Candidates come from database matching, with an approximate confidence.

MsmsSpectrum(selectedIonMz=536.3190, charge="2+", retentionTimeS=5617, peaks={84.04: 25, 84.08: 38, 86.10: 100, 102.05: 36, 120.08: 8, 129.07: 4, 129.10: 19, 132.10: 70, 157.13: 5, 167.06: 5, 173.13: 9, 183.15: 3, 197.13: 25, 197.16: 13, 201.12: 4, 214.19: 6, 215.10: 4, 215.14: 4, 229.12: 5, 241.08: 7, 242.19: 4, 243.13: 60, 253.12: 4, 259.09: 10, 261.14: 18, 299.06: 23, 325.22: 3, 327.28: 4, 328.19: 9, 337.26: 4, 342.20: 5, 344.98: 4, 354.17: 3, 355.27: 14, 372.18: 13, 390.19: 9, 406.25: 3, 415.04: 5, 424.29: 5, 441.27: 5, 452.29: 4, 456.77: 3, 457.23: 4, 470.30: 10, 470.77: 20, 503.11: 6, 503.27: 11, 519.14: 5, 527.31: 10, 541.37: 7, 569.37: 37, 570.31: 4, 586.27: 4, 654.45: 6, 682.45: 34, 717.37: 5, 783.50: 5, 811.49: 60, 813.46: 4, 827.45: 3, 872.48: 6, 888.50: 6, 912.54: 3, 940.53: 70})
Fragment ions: 132.10 y1, 261.14 y2, 390.19 y3, 503.27 y4, 717.37 y6, 242.19 b2, 355.27 b3, 470.30 b4, 569.37 b5, 682.45 b6, 811.49 b7, 406.25 b7(2+), 940.53 b8, 470.77 b8(2+), 243.13 y2-H2O, 372.18 y3-H2O, 337.26 b3-H2O, 452.29 b4-H2O, 214.19 a2, 327.28 a3, 541.37 a5, 654.45 a6, 783.50 a7, 912.54 a8, 527.31 precursor-H2O(2+), 201.12 int LD-CO, 215.10 int DV, 229.12 int LD, 241.08 int EE-H2O, 259.09 int EE, 328.19 int LDV, 342.20 int ILD, 441.27 int ILDV, 457.23 int DVLE, 84.04 Imm-E-H2O, 84.08 Imm-K-NH3, 86.10 Imm-L/I, 102.05 Imm-E
Likeliest peptide: KILDVLEEI
Assignment confidence: 99%
Modifications: none | Precursor error: +1.0 ppm | Matched intensity: 80% | From protein: NADH dehydrogenase [ubiquinone] 1 alpha subcomplex subunit 5 (NDUFA5, Q16718) | Location: 30-38 | Protein's organism: Homo sapiens | Neutral mass: 1070.623 Da | Stretches of unproven order: K1-I2

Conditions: Organism(s): Homo sapiens. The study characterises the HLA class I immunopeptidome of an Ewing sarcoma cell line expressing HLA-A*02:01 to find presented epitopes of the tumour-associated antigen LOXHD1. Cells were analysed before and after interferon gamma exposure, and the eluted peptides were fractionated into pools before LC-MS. Experimental condition: run type: fraction series; strain: SK-N-MC expressing HLA-A*02:01; material: cells; health: Ewing sarcoma; treatment: interferon gamma; dose: 100 IU/mL; time: 24 h; extract: HLA class I peptides (bb7.2 immunoprecipitation); fraction: 6. Sample preparation did not include digestion with a protease. Instrument: Orbitrap Fusion, HCD.